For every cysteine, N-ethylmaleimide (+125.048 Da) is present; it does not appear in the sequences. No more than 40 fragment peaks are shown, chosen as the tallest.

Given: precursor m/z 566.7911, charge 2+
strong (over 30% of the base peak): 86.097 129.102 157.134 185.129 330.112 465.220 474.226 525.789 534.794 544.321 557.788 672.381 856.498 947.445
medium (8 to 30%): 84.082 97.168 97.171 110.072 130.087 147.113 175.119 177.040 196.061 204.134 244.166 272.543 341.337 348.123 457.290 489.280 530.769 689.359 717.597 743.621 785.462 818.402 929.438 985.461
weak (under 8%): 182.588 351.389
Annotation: 84.082 -> immonium K-NH3, 86.097 -> immonium L/I, 129.102 -> y1-H2O, 130.087 -> y1-NH3, 147.113 -> y1, 244.166 -> y2, 330.112 -> b3-H2O, 348.123 -> b3, 457.290 -> y4, 534.794 -> prec-CH4SO^2, 544.321 -> y5, 557.788 -> prec-H2O^2, 672.381 -> y6, 785.462 -> y7, 856.498 -> y8
Rank 1: EM(ox)ALQSGRPK, 0.98
Modifications: oxidation on M2
Formula: C46H81N15O16S
Precursor mass error: -2.6 ppm
Bonds covered: 7 of 9
Measured neutral mass: 1131.568 Da
Residues the ladder does not order: E1-M2, G7-R8
Probable co-eluting peptide: AIEEAEREGK [z=2] - 185.129 -> b2, 204.134 -> y2, 489.280 -> y4, 689.359 -> y6, 818.402 -> y7, 947.445 -> y8, 985.461 -> b9

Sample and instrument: Organism(s): Drosophila melanogaster. Conditions of this sample: strain: S2R+; material: cells; genotype: control knockdown (lacZ dsRNA). The digestion used trypsin. The instrument was Q Exactive Plus, and the fragmentation method was HCD.